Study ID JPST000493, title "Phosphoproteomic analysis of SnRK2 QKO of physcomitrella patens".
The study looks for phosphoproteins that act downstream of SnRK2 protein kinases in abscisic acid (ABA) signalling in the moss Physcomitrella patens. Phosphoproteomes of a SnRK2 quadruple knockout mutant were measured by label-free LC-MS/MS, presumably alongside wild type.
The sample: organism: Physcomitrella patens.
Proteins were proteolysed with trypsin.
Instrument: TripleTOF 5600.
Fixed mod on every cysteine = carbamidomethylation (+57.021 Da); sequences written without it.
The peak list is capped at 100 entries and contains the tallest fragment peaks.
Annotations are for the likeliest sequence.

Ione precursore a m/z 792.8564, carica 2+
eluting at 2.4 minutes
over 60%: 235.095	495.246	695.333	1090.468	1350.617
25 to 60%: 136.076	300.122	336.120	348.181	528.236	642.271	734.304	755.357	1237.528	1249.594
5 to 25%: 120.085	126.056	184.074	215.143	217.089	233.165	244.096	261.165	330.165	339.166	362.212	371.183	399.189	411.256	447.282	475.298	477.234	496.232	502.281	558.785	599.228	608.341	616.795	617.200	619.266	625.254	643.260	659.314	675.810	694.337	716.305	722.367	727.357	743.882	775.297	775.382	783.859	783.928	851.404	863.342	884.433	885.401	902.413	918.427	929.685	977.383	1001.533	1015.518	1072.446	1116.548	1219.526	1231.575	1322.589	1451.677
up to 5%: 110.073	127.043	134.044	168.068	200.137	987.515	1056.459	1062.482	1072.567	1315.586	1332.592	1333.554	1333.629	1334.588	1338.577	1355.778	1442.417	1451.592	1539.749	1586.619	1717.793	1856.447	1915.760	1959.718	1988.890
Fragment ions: y1 = 134.044, imm(Y) = 136.076, y2 = 235.095, y3-H2O = 330.165, b3 = 336.120, y3 = 348.181, int. PSDV = 399.189, y4-H2O = 477.234, y4 = 495.246, y5 = 608.341, int. PSDVEN = 642.271, y6 = 722.367, b7 = 734.304, precursor-H2O^2 = 783.859, y7 = 851.404, b8 = 863.342, b9 = 977.383, b10-H2O = 1072.446, b10 = 1090.468, b11-H2O = 1219.526, y11-H2O = 1231.575, b11 = 1237.528, y11 = 1249.594, b12-H2O = 1332.592, b12 = 1350.617, b13 = 1451.677
Interpretation: DGYPSDVENIFLTD
ID confidence: 99%
Mods: none; Chemical formula: C70H101N15O27; Monoisotopic mass: 1583.6991 Da; Mass error: -0.6 ppm; Matched intensity: 51%; Bonds covered: 8 of 13; Cleavage: one end was not made by the enzyme; Residues the ladder does not order: D1-Y3, P4-V7